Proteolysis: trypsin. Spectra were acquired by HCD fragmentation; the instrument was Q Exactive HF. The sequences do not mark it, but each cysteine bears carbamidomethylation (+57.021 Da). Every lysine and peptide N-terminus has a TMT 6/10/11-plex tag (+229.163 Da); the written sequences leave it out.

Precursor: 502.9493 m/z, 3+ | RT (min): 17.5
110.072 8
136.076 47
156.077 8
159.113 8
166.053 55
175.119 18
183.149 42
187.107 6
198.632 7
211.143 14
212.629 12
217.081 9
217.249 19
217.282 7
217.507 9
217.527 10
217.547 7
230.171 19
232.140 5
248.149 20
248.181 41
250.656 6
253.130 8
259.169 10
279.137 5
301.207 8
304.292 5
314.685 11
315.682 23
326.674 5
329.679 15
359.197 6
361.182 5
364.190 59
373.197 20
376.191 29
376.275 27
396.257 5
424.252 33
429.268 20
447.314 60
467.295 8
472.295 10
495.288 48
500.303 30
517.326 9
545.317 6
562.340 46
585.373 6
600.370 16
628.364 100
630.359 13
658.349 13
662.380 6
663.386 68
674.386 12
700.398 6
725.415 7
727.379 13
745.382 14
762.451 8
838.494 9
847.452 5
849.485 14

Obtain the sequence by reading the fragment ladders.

With a charge of 3+, the precursor at m/z 502.9493 amounts to 1505.826 Da as a neutral molecule.

y series, read from the C-terminus, beginning at water plus a proton (19.018):
y1 376.275: +357.257 = K(+229.16)
y2 447.314: +71.039 = A
y3 562.340: +115.026 = D
y4 663.386: +101.046 = T
y5 762.451: +99.065 = V
y6 849.485: +87.034 = S
Step from the last y ion to MH+: 657.35 = unidentified residues

With a proton (1.007) as the starting point, the b ladder from the N-terminus reads:
b2 424.252: +423.245 = a gap (could be G + H, after taking off the terminal +229.16, in either order)
b3 495.288: +71.036 = A
b4 658.349: +163.061 = Y
b5 745.382: +87.033 = S

Combined: [gap 423.245]AYSVTDAK. These steps give only the mass of each gap.

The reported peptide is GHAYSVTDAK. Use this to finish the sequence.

423.245 Da is [TMT6plex]-GH, whose residues add up to 423.243.
Peptide mass: 1505.824 Da (calculated).

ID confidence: almost certain
Labelled peaks:
- y1, 376.28
- y2, 447.31
- y3, 562.34
- y4, 663.39
- y5, 762.45
- y6, 849.49
- b2, 424.25
- b2++, 212.63
- b3, 495.29
- b3++, 248.15
- b4, 658.35
- b4++, 329.68
- b5, 745.38
- b5++, 373.20
- y3-NH3, 545.32
- b5-H2O, 727.38
- b5-H2O++, 364.19
- a2, 396.26
- a3, 467.30
- a4, 630.36
- int. SV-CO, 159.11
- int. SV, 187.11
- int. TD, 217.08
- H immonium, 110.07
- Y immonium, 136.08
- intact tag, 230.17